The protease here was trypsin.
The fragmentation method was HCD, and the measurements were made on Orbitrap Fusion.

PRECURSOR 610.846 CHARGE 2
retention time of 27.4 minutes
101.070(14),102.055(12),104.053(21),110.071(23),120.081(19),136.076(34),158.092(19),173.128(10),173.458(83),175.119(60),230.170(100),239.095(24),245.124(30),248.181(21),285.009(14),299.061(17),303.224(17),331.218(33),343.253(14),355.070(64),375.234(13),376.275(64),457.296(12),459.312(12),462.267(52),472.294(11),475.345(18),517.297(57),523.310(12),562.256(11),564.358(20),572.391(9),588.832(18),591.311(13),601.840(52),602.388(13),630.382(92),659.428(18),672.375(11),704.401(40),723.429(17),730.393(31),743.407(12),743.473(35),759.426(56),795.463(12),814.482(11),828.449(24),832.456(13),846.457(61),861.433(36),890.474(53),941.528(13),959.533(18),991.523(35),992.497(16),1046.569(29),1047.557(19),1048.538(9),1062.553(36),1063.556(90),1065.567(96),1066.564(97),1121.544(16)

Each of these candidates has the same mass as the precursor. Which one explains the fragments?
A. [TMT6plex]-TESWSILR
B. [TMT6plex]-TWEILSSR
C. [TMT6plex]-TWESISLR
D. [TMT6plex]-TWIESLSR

D, peptide [TMT6plex]-TWIESLSR. b and y ions that find a matching peak: 4 for A, 9 for B, 8 for C and 12 for D.

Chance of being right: 99%
Labelled peaks: intact tag at 230.170; b3 at 630.382; b5 at 846.457; y1 at 175.119; b2 at 517.297; b4 at 759.426; y7 at 890.474; y4 at 462.267; p-H2O++ at 601.840; b1 at 331.218; y2-NH3 at 245.124; b7 at 1046.569; b5-H2O at 828.449; y1-NH3 at 158.092; b6 at 959.533; a1 at 303.224; y3 at 375.234; y5 at 591.311; a3 at 602.388; b6-H2O at 941.528; Imm-E at 102.055